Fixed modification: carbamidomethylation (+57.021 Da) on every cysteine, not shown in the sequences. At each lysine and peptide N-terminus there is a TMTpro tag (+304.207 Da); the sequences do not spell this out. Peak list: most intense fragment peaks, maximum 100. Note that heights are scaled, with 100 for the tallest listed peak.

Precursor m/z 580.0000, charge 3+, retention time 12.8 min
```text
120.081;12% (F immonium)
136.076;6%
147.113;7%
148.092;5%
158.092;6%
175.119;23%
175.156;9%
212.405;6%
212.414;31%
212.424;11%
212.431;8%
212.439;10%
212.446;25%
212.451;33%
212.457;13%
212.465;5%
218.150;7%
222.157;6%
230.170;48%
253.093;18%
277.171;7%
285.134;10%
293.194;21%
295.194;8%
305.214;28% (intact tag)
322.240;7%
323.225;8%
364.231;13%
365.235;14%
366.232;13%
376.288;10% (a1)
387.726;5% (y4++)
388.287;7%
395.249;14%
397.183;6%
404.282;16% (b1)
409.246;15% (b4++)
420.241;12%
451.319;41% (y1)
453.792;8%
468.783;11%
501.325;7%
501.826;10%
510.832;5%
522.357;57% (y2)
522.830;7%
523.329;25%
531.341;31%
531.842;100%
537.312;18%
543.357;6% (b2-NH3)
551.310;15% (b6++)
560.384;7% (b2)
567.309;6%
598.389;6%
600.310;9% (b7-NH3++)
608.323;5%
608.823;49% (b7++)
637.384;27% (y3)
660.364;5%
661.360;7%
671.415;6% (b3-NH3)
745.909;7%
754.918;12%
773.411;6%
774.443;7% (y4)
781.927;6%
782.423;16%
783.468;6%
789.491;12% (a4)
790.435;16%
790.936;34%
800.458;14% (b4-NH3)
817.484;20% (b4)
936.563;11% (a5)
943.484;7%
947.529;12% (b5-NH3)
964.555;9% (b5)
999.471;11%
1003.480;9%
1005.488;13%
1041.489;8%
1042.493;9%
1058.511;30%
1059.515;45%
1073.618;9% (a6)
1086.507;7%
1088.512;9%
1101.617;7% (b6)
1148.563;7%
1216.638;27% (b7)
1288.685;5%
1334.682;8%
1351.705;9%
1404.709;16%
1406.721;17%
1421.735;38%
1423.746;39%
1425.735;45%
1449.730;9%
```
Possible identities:
* VRQEFHDAK [0.99]
Calculated monoisotopic mass: 1736.9819 Da
Mass error: -2.1 ppm
Matched intensity: 28%
Bonds covered: 7 of 8
Neutral mass: 1736.978 Da
Order not shown by the fragments: Q3-E4

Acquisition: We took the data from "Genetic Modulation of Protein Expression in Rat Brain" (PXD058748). The sample material stems from Rattus norvegicus. Recorded for this sample: material: whole brain. The enzyme used for digestion was trypsin. How were the spectra acquired? On Orbitrap Fusion, using HCD.